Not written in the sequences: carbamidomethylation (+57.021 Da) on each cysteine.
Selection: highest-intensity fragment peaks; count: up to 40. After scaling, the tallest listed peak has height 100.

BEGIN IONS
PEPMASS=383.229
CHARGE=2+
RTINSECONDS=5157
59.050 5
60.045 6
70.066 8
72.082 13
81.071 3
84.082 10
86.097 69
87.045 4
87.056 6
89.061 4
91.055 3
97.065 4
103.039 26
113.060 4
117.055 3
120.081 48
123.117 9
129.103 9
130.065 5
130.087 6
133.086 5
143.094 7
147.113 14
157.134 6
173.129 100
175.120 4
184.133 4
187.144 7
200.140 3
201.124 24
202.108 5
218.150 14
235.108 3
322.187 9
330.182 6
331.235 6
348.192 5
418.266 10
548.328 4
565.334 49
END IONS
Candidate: SLFSLAK
Estimated confidence: 0.99
Could also be: none close
PTMs: none | Intensity explained: 72%
Ion assignments:
a_1: 60.045
imm. K-NH3: 84.082
imm. L/I: 86.097
imm. F: 120.081
y_1-H2O: 129.103
y_1-NH3: 130.087
y_1: 147.113
a_2: 173.129
y_2-H2O: 200.140
b_2: 201.124
y_2: 218.150
internal-FS: 235.108
b_3-H2O: 330.182
y_3: 331.235
b_3: 348.192
y_4: 418.266
y_5: 565.334

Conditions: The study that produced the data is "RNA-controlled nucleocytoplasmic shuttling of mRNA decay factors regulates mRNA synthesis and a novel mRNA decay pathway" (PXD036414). Taxon: Saccharomyces cerevisiae. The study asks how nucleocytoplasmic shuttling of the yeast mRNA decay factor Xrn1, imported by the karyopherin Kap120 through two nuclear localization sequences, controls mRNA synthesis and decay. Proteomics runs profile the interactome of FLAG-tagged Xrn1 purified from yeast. Protein cleavage by trypsin. Spectra from Q Exactive, fragmentation method HCD.